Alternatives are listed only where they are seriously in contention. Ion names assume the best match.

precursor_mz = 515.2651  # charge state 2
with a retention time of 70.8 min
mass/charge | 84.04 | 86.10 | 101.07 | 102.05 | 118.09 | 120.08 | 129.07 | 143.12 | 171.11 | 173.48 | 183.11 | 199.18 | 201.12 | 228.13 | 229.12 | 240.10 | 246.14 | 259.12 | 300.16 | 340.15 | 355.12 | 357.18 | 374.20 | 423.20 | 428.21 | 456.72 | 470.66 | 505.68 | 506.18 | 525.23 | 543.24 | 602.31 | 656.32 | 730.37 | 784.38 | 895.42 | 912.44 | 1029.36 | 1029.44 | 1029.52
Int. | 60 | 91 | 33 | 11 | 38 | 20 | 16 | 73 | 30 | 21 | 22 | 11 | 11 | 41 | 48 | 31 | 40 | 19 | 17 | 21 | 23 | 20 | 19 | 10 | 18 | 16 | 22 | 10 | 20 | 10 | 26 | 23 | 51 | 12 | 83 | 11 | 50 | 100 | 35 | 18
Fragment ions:
84.04 → immonium E-H2O
86.10 → immonium L/I
101.07 → immonium Q
102.05 → immonium E
118.09 → y1
143.12 → a2
171.11 → b2
228.13 → y2-H2O
229.12 → y2-NH3
246.14 → y2
300.16 → b3
357.18 → y3-NH3
374.20 → y3
428.21 → b4
525.23 → b5-H2O
543.24 → b5
602.31 → y5
656.32 → b6
730.37 → y6
784.38 → b7
895.42 → b8-NH3
912.44 → b8
1029.52 → p
Proposed peptide: GLEQDLQQV
Conf.: 0.99
Competing matches: n/a
Elemental formula: C43H72N12O17 | Precursor mass error: +1.8 ppm | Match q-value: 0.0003 | From protein: Arfaptin-2 (ARFIP2, P53365) | Residues: 30-38 | Protein's organism: Homo sapiens | Order taken from the database: G1-L2

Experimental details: The sample was taken from Homo sapiens. Recorded for this sample: run type: fraction series; strain: SK-N-MC expressing HLA-A*02:01; material: cells; health: Ewing sarcoma; treatment: untreated; extract: HLA class I peptides (bb7.2 immunoprecipitation); fraction: 1. Keep in mind that nobody digested this sample with a protease before measuring it. Analysis was carried out on Orbitrap Fusion.